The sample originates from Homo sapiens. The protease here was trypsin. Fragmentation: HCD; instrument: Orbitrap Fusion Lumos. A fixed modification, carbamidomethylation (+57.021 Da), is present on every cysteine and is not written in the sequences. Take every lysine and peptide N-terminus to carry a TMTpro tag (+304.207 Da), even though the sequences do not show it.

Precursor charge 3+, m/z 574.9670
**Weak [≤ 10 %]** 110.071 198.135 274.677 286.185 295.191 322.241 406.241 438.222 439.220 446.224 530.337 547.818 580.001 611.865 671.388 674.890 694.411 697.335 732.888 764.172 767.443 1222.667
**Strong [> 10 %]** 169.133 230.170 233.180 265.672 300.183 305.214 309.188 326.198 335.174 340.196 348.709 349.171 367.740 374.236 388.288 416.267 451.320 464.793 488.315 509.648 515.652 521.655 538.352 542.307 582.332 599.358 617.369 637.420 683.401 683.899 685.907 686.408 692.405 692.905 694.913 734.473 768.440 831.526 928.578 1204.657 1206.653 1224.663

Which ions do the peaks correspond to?
m/z 451.320: y1 +K
m/z 538.352: y2 +S
m/z 637.420: y3 +V
m/z 734.473: y4 +P
m/z 367.740: y4++
m/z 831.526: y5 +P
m/z 416.267: y5++
m/z 928.578: y6 +P
m/z 464.793: y6++
m/z 530.337: b2-H3PO4
m/z 265.672: b2-H3PO4++
m/z 697.335: b3-H3PO4
m/z 349.171: b3-H3PO4++
m/z 446.224: b5-H3PO4++
m/z 542.307: precursor-H3PO4+++
m/z 305.214: tag ion

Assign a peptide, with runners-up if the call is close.
S[Phospho]RS[Phospho]PPPVSK, probability 99%

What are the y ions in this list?
y1, y2, y3, y4, y5 and y6.